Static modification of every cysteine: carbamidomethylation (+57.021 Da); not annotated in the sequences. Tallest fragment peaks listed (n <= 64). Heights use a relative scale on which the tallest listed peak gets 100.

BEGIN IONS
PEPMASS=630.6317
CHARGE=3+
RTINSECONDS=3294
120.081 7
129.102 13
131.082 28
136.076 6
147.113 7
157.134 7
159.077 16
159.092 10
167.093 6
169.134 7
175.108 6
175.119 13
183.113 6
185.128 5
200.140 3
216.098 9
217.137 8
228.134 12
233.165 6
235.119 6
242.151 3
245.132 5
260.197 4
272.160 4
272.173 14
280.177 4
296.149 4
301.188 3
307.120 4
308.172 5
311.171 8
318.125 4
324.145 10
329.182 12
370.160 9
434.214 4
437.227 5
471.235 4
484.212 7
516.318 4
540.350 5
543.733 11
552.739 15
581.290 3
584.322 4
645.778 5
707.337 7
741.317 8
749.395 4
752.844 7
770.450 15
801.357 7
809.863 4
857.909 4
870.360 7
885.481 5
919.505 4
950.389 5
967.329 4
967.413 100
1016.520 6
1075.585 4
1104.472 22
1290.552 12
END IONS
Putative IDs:
1. SALNTLWHPECFVCR [0.99]
Mods: only the fixed ones
Elemental formula: C83H124N24O23S2
Monoisotopic mass: 1888.8713 Da
Precursor mass error: +1.1 ppm
Source protein: Paxillin (PXN, P49023)
Position in protein: 489-503
Organism: Homo sapiens
Stretches of unproven order: S1-A2, T5-L6, V13-C14
Labelled peaks: Imm-F (120.081), a2 (131.082), int(AL-CO) (157.134), b2 (159.077), Imm-W (159.092), y1 (175.119), int(AL) (185.128), int(LN-CO) (200.140), int(NT) (216.098), int(LN) (228.134), int(HP) (235.119), b3 (272.160), int(WH-CO) (296.149), int(LNT-H2O) (311.171), y2-NH3 (318.125), int(WH) (324.145), int(LNT) (329.182), y3 (434.214), int(LWH) (437.227), y7²⁺ (484.212), y8-H2O²⁺ (543.733), y8²⁺ (552.739), y4 (581.290), y9²⁺ (645.778), y5 (741.317), y11²⁺ (752.844), y12-NH3²⁺ (801.357), y12²⁺ (809.863), y6 (870.360), y7-NH3 (950.389), y7 (967.413), y8 (1104.472), y9 (1290.552)

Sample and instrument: organism=Homo sapiens. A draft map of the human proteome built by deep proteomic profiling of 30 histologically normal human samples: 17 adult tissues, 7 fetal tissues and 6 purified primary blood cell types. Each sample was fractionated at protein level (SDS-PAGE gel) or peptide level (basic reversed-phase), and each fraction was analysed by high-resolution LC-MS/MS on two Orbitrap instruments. Experimental condition: clinical group: histologically normal; time: adult; material: monocytes; extract: basic reversed-phase peptide fractionation; method: basic reversed-phase fractionation, LTQ Orbitrap Elite; fraction: 02. The method of fragmentation was HCD.